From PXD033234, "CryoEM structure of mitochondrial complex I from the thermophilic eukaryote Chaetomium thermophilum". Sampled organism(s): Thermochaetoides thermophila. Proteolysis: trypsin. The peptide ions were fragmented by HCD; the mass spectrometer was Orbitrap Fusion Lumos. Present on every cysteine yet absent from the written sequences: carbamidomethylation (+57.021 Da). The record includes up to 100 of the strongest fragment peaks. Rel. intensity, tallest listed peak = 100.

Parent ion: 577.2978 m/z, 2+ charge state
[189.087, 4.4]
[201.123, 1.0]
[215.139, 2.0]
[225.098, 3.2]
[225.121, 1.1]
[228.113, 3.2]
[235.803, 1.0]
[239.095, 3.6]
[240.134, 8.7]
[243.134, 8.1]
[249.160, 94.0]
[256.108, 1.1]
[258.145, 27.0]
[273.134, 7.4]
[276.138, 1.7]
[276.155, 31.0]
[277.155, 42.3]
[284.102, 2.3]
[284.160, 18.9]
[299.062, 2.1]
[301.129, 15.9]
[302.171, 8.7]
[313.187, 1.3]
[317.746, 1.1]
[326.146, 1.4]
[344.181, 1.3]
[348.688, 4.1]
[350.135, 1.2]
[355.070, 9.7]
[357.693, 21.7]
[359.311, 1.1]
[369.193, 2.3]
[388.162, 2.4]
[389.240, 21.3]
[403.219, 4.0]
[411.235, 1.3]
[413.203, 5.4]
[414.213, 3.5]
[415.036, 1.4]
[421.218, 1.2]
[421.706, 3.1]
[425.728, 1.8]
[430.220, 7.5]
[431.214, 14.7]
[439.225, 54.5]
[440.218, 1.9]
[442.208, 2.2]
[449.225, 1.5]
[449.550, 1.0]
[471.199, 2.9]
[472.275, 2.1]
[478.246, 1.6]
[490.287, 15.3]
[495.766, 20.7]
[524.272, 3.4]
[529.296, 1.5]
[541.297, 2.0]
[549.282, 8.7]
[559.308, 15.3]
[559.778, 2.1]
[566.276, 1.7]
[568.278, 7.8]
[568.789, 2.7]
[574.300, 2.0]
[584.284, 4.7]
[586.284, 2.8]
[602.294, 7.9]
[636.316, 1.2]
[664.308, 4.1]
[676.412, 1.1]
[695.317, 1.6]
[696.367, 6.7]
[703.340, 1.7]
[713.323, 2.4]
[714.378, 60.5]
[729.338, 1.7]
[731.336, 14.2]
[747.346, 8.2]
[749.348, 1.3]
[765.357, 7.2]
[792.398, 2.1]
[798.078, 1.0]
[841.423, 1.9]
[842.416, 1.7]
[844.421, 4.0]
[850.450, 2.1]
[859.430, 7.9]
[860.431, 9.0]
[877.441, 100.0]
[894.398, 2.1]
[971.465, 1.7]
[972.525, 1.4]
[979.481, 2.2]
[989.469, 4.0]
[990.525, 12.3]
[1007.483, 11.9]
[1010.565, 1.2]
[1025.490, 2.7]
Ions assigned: y2 at 276.155, y3 at 389.240, y4 at 490.287, y6 at 714.378, y6^2+ at 357.693, y7 at 877.441, y7^2+ at 439.225, y8 at 990.525, y8^2+ at 495.766, b2 at 277.155, b3 at 440.218, b5 at 664.308, b6 at 765.357, b8 at 1007.483, y2-18 at 258.145, y4-18 at 472.275, y5-18 at 559.308, y6-18 at 696.367, y6-18^2+ at 348.688, y7-18 at 859.430, y7-18^2+ at 430.220, b6-18 at 747.346, b7-18 at 860.431, b8-18 at 989.469, a2 at 249.160, a5 at 636.316, a8 at 979.481, precursor-17^2+ at 568.789, internal-ST at 189.087, internal-TL at 215.139, internal-HS at 225.098, internal-LE at 243.134, internal-YH-28 at 273.134, internal-STL-18 at 284.160, internal-YH at 301.129, internal-STL at 302.171, internal-HST at 326.146, internal-TLE at 344.181, internal-YHS at 388.162, internal-LYH at 414.213, internal-STLE at 431.214
Proposed peptides:
1. YLYHSTLEK | near certain
Modifications: none; Chemical formula: C54H80N12O16; Theoretical neutral mass: 1152.5815 Da; Mass error: -0.4 ppm; Intensity explained: 81%; Backbone bonds with an ion: 7 of 8; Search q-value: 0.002; Organism: Chaetomium thermophilum; Peptide ends: one end was not made by the enzyme; Stretches of unproven order: H4-S5